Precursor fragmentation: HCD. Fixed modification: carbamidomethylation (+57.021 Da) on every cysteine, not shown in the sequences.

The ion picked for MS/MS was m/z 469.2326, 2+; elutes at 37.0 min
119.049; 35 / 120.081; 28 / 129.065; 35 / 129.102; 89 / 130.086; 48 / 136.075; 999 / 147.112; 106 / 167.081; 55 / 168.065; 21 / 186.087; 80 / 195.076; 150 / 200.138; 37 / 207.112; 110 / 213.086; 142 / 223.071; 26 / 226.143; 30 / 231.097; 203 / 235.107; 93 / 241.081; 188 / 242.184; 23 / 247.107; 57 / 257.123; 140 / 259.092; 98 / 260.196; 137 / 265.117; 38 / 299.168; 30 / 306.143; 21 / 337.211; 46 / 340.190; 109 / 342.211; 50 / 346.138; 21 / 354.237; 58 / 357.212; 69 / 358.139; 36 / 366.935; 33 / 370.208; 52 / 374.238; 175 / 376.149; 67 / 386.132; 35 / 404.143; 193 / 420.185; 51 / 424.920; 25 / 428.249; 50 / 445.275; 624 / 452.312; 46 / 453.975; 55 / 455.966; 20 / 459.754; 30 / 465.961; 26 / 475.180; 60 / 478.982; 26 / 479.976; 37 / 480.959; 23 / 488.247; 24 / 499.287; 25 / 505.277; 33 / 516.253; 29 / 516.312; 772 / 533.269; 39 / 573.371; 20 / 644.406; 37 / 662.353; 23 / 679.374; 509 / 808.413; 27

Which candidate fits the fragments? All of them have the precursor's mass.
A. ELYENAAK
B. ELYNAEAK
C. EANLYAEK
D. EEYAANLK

Candidate D.

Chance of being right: 99%
Assigned peaks: 136.075 -> Imm-Y | 516.312 -> y5 | 445.275 -> y4 | 679.374 -> y6 | 231.097 -> a2 | 404.143 -> b3-H2O | 241.081 -> b2-H2O | 374.238 -> y3 | 257.123 -> internal AAN | 260.196 -> y2 | 207.112 -> internal YA-CO | 340.190 -> y6 2+ | 147.112 -> y1 | 259.092 -> b2 | 235.107 -> internal YA | 129.102 -> y1-H2O | 186.087 -> internal AN | 357.212 -> y3-NH3 | 475.180 -> b4-H2O | 370.208 -> internal AANL | 420.185 -> internal YAAN | 428.249 -> y4-NH3 | 130.086 -> y1-NH3 | 299.168 -> internal ANL | 808.413 -> y7 | 499.287 -> y5-NH3 | 242.184 -> y2-H2O | 662.353 -> y6-NH3 | 306.143 -> internal YAA